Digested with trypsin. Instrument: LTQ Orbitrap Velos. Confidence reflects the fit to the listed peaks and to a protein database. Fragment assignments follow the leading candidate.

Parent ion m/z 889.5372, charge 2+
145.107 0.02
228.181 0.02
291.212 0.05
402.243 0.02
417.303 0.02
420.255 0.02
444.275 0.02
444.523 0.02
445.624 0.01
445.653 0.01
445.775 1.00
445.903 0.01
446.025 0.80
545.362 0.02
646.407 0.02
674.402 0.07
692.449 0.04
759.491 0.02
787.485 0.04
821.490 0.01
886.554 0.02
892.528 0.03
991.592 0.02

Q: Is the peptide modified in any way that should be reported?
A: Yes, the peptide bears an iTRAQ 4-plex tag on the N-terminus, an iTRAQ 4-plex tag on K1, an iTRAQ 4-plex tag on K8 and an iTRAQ 4-plex tag on K10.

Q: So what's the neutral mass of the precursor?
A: 1777.060 Da, which is the difference m/z − 1.00728 multiplied by 2.

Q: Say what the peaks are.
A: 674.402: b3+; 291.212: y1+; 692.449: y3+; 787.485: b4+; 892.528: y5+; 402.243: y2-H2O+; 145.107: intact tag; 420.255: y2+; 545.362: b2+; 646.407: a3+; 886.554: b5+; 759.491: a4+; 417.303: b1+; 991.592: y6+; 821.490: y4+

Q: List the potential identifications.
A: (itraq4)-K(itraq4)QEIVAEK(itraq4)EK(itraq4)
Posterior probability: 0.90

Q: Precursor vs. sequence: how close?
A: The calculated m/z is 889.5471, so the error is -11.1 ppm.

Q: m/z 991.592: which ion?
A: m/z 991.592 corresponds to y6+, i.e. the last 6 residues (VAEKEK), charge 1+.